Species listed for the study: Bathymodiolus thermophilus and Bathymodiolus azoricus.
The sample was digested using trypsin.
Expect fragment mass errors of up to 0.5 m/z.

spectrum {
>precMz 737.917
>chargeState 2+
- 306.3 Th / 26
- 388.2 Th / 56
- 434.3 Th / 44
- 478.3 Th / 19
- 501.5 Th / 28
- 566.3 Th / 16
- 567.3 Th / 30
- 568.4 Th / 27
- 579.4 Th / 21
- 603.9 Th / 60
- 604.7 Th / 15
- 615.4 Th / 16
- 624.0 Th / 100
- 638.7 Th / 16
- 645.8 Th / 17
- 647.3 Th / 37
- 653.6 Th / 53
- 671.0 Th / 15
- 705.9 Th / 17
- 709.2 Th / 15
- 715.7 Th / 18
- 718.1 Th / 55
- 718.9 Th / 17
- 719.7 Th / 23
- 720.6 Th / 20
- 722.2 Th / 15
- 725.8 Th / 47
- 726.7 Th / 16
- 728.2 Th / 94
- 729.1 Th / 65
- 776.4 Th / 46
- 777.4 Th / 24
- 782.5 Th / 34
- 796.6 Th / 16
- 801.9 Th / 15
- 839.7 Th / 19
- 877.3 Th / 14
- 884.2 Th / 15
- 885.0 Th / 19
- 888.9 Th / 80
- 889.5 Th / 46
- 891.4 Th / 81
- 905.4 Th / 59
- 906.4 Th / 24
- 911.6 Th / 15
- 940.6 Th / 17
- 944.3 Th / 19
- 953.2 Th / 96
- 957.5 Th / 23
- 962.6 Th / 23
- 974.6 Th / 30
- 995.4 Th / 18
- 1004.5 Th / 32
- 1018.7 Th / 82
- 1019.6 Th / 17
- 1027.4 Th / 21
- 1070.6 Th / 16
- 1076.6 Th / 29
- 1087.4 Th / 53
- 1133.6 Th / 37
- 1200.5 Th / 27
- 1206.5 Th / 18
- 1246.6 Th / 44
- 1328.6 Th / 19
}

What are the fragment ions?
{"388.2": "y3", "501.5": "y4", "728.2": "y6", "891.4": "y7", "962.6": "y8", "1076.6": "y9", "1133.6": "y10", "1246.6": "y11", "624.0": "y11(2+)", "974.6": "b9", "1087.4": "b10", "1200.5": "b11", "1328.6": "b12", "566.3": "b6-H2O", "957.5": "b9-NH3", "1070.6": "b10-NH3", "567.3": "y10(2+) or b6-NH3"}

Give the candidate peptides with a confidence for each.
VELGNAYQVILQK
Est. probability: 0.99

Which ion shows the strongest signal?
m/z 624.0 = y11(2+); the last 11 residues (LGNAYQVILQK), charge 2+.

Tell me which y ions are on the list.
y3, y4, y6, y7, y8, y9, y10 and y11.

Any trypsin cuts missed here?
The peptide contains none.

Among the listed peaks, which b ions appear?
b9, b10, b11 and b12.